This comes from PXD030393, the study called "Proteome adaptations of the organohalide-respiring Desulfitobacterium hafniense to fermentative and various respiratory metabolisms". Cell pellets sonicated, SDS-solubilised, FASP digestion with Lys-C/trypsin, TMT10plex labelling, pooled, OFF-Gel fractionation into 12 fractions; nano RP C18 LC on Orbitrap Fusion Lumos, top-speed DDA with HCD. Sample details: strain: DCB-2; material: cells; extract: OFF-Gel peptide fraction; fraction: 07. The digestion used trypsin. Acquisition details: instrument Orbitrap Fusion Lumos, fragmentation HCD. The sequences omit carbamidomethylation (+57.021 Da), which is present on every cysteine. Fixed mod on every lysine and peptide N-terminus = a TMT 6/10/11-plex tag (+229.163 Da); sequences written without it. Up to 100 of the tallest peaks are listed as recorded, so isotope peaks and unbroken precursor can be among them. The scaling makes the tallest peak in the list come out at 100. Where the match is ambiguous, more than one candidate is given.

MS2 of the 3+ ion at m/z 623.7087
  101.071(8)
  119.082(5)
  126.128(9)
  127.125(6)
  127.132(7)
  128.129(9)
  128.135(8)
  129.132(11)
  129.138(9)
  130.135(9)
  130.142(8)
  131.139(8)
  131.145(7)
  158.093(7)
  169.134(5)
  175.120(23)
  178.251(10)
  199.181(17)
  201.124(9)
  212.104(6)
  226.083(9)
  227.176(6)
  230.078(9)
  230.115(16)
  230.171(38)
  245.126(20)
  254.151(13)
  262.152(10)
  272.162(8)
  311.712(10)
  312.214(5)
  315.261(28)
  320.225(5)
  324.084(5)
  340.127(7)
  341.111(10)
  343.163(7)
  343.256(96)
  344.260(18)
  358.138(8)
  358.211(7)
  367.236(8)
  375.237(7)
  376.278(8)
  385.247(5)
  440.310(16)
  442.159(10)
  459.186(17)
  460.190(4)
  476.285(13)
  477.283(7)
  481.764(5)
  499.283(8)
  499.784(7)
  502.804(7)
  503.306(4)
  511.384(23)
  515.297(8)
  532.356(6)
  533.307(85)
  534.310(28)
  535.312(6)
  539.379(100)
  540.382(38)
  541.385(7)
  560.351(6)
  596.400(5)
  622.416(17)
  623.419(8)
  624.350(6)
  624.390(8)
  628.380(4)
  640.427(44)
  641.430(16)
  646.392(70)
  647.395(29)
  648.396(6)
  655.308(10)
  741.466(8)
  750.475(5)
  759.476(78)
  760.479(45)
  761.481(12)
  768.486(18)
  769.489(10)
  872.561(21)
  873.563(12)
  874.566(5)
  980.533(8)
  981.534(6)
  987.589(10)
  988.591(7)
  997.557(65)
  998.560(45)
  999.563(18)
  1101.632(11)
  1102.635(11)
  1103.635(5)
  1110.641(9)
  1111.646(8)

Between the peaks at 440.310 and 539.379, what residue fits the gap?
Peak-to-peak difference 99.069; matches valine (V), residue mass 99.068.

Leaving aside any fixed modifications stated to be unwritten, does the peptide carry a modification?
No, none to report.

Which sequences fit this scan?
  LPVTQNDILIGTISR [99%]

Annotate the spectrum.
539.379 → b3
343.256 → b1
533.307 → y5
759.476 → y7
646.392 → y6
997.557 → b7
760.479 → y7+i
998.560 → b7+i
640.427 → b4
230.171 → cleaved tag
540.382 → b3+i
647.395 → y6+i
534.310 → y5+i
315.261 → a1
175.120 → y1
511.384 → a3
872.561 → y8
245.126 → y2-17
344.260 → b1+i
768.486 → b5
999.563 → b7+2i
459.186 → TQND internal
199.181 → IL-28 internal
641.430 → b4+i
230.115 → TQ internal
440.310 → b2
254.151 → IGT-18 internal
476.285 → y4
761.481 → y7+2i
873.563 → y8+i
129.132 → reporter ion
1102.635 → y10+i
1101.632 → y10
987.589 → y9
262.152 → y2
655.308 → PVTQND internal
769.489 → b5+i
230.078 → ND internal
126.128 → reporter ion
130.135 → reporter ion
1110.641 → b8
129.138 → reporter ion
201.124 → VT internal
128.129 → reporter ion
128.135 → reporter ion
741.466 → y7-18
131.139 → reporter ion
130.142 → reporter ion
515.297 → y5-18
980.533 → b7-17
101.071 → imm. Q
272.162 → IGT internal
358.138 → QND internal
1111.646 → b8+i
158.093 → y1-17
358.211 → y3-17
375.237 → y3
541.385 → b3+2i
988.591 → y9+i
343.163 → NDI internal
127.132 → reporter ion
131.145 → reporter ion
981.534 → b7-17+i
648.396 → y6+2i
127.125 → reporter ion
212.104 → TQ-18 internal
227.176 → IL internal
535.312 → y5+2i
874.566 → y8+2i
750.475 → b5-18
1103.635 → y10+2i
385.247 → LIGT internal
628.380 → y6-18
460.190 → TQND internal+i